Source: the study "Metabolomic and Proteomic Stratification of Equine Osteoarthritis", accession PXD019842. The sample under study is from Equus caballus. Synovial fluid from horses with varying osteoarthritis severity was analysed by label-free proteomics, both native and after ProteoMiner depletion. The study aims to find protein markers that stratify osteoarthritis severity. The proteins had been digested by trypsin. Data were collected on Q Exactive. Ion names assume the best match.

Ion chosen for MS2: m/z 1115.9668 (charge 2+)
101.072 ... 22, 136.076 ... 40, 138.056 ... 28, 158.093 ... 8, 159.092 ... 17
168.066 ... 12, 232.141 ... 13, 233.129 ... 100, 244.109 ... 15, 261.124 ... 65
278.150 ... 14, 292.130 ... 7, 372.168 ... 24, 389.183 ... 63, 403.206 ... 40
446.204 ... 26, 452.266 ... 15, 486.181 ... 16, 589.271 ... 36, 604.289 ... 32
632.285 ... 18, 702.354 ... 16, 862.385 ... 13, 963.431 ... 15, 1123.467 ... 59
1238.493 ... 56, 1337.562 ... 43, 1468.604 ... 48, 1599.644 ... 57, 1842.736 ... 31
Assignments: 232.141 [y2] | 403.206 [y4] | 589.271 [y6] | 702.354 [y7] | 862.385 [y8] | 963.431 [y9] | 1123.467 [y10] | 1238.493 [y11] | 1337.562 [y12] | 1468.604 [y13] | 1599.644 [y14] | 1842.736 [y16] | 261.124 [b2] | 389.183 [b3] | 446.204 [b4] | 632.285 [b5] | 158.093 [y1-NH3] | 233.129 [a2] | 604.289 [a5] | 244.109 [internal GW] | 292.130 [internal YQ] | 372.168 [internal QGW] | 101.072 [imm Q] | 136.076 [imm Y] | 159.092 [imm W]
Possible sequences: {"PYQGWMMVDC(cam)TC(cam)LGEGNGR": 0.99}
Elemental formula: C92H139N27O30S4
Calculated mass: 2229.9064 Da
Precursor mass error: +5.7 ppm
Matched intensity: 91%
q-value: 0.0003
Taxon: Equus caballus
Neutral mass: 2229.919 Da
Stretches of unproven order: P1-Y2, G14-E15, G16-N17, G18-R19